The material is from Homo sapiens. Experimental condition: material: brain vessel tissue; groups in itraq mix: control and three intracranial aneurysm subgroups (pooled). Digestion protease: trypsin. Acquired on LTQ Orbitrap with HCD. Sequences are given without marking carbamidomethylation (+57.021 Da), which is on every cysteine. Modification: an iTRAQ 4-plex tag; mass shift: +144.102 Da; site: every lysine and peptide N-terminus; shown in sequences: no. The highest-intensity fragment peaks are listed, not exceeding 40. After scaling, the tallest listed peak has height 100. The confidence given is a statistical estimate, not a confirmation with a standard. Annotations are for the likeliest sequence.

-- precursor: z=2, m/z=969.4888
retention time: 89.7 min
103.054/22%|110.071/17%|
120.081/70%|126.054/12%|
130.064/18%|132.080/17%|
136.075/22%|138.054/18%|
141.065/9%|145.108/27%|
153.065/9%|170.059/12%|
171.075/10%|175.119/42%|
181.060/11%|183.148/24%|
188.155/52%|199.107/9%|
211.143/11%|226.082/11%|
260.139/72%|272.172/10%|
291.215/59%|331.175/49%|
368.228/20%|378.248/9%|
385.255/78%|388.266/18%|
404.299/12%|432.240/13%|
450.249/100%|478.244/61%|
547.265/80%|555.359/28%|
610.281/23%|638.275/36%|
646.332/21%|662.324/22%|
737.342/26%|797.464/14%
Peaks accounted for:
175.119	y1
385.255	y3
555.359	y5
797.464	y7
260.139	b1
331.175	b2
478.244	b3
638.275	b4
737.342	b5
368.228	y3-NH3
450.249	a3
610.281	a4
183.148	int(LP-CO)
211.143	int(LP)
120.081	immonium F
145.108	tag ion
Candidate: DAFCVFEQNQGLPLR, probability 99%
PTMs: only the fixed ones
Molecular formula: C83[13C]3H132N23[15N]O25S
Share of listed intensity explained: 58%
Protein match: Amine oxidase [copper-containing] 3 (AOC3, Q16853)
Location: 427-441
Organism: Homo sapiens
Precursor neutral mass: 1936.963 Da
Stretches of unproven order: F6-Q8, N9-Q10, G11-L12, P13-L14